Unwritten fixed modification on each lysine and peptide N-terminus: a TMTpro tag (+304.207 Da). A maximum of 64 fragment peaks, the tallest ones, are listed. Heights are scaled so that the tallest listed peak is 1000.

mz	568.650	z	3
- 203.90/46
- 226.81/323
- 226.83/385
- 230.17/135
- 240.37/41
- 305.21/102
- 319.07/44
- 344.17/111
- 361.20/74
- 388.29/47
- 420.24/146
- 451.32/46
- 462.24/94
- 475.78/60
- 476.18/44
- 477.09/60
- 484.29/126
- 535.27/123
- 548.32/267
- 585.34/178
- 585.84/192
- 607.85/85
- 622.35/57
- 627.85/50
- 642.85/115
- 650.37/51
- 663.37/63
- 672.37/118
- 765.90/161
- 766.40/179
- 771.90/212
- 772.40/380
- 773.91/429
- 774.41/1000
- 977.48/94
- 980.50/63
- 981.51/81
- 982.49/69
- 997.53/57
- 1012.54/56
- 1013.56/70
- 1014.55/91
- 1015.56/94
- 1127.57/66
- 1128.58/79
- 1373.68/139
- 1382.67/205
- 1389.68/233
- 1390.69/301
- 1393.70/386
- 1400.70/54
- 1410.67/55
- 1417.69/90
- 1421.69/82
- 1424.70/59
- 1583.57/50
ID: DDKQFTWR (confident, 99%)
Modifications: only the fixed ones
Chemical formula: C65[13C]14H120N16[15N]4O21
Calculated mass: 1702.9288 Da
Explained intensity: 21%
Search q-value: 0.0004
Residues the ladder does not order: W7-R8
Peak labels: tag ion at 305.21; y(2)-NH3 at 344.17; y(2) at 361.20; b(1) at 420.24; y(3) at 462.24; b(3)++ at 484.29; b(2) at 535.27; b(4)++ at 548.32; y(6)++ at 585.34; y(6)++ M+1 at 585.84; y(7)++ at 642.85; b(6)-H2O++ at 663.37; b(6)++ at 672.37

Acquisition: enzyme=trypsin. Data acquired on Orbitrap Fusion Lumos.